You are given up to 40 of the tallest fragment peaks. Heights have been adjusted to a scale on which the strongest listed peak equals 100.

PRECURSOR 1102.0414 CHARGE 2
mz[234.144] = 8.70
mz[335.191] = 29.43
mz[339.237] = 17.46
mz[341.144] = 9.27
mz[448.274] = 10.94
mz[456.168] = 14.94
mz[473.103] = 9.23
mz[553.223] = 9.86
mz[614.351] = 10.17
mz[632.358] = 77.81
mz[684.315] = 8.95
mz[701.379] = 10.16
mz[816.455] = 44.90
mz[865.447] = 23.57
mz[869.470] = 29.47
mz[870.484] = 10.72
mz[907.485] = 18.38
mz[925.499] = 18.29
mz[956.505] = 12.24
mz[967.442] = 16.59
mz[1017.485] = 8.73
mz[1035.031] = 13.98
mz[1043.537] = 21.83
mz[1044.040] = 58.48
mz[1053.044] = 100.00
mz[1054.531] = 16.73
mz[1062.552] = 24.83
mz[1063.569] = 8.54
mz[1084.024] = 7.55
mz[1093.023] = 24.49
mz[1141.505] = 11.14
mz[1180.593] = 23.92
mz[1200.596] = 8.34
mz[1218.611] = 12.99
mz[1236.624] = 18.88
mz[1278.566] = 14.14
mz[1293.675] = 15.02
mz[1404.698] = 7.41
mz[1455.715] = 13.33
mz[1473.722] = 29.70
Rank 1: ETQDPLKLHSSPAS(ph)PSLTSK (firm)
PTMs: phosphorylation on S14 | Formula: C91H152N25O36P | Monoisotopic mass: 2202.0569 Da | Explained intensity: 81% | Cleavages seen: 10 of 19 | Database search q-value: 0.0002 | Stretches of unproven order: E1-D4, P5-L6, K7-L8, P12-A13, P15-S16, S19-K20
Peaks accounted for: y2 at 234.144, y3 at 335.191, int PLK at 339.237, b3-H2O at 341.144, y4 at 448.274, b4-H2O at 456.168, b5-H2O at 553.223, y6-H2O at 614.351, y6 at 632.358, b6 at 684.315, y7-H3PO4 at 701.379, y16-H3PO4^2 at 816.455, y16^2 at 865.447, y9-H3PO4 at 869.470, b8-H2O at 907.485, b8 at 925.499, y10-H3PO4 at 956.505, y9 at 967.442, y11-H3PO4 at 1043.537, p-H3PO4^2 at 1053.044, b9 at 1062.552, p-H2O^2 at 1093.023, y11 at 1141.505, y12-H3PO4 at 1180.593, b11-H2O at 1218.611, b11 at 1236.624, y12 at 1278.566, y13-H3PO4 at 1293.675, b13 at 1404.698, b14-H3PO4 at 1473.722

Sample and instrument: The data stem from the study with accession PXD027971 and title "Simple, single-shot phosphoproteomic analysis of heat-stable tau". Species listed for the study: Macaca mulatta and Rattus norvegicus. Sample details: material: dorsolateral prefrontal cortex; time: 25.3 years of age; age group: aged; extract: heat-stable fraction, TiO2 phosphopeptide enrichment. enzyme=trypsin. Acquired on Q Exactive.